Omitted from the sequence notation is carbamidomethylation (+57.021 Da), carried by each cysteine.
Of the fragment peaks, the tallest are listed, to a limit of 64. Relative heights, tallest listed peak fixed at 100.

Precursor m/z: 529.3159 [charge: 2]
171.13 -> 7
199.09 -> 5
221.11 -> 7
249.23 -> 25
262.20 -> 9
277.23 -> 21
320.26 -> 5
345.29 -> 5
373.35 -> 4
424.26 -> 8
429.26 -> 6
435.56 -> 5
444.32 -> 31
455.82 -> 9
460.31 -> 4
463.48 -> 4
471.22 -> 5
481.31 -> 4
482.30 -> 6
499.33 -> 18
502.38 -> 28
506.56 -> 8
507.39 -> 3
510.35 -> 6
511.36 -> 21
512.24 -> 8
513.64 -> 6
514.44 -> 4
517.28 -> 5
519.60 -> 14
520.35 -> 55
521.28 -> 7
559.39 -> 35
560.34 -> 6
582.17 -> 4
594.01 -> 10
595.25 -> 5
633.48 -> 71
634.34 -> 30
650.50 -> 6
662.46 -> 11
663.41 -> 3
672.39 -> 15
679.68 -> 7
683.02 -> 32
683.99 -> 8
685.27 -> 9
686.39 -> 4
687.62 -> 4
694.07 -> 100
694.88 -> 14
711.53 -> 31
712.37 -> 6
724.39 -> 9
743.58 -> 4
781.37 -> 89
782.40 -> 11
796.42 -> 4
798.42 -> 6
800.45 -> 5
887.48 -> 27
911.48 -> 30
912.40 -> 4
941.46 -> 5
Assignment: GISQLGELIK
Estimated confidence: high, 99%
Modifications: none | Elemental formula: C47H84N12O15 | Precursor error: -0.6 ppm | Intensity explained: 42% | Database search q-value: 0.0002 | Neutral mass: 1056.617 Da | Order not shown by the fragments: G1-I2
Interpreted peaks: 171.13 [b2] | 373.35 [y3] | 444.32 [y8^2] | 471.22 [a5] | 481.31 [b5-H2O] | 482.30 [b5-NH3] | 499.33 [b5] | 502.38 [y4] | 520.35 [prec-H2O^2] | 559.39 [y5] | 560.34 [y5+i] | 672.39 [y6] | 685.27 [b7] | 686.39 [b7+i] | 781.37 [b8-NH3] | 782.40 [b8-NH3+i] | 798.42 [b8] | 800.45 [y7] | 887.48 [y8] | 911.48 [b9] | 912.40 [b9+i]

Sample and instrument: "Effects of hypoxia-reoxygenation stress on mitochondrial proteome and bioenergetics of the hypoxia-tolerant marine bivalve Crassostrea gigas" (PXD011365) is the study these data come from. Sample from Magallana gigas. Sample details: material: gill mitochondria; extract: phosphoprotein-enriched mitochondrial proteins. Proteins were proteolysed with trypsin. Low-resolution MS/MS; allow 0.5 m/z on fragment masses.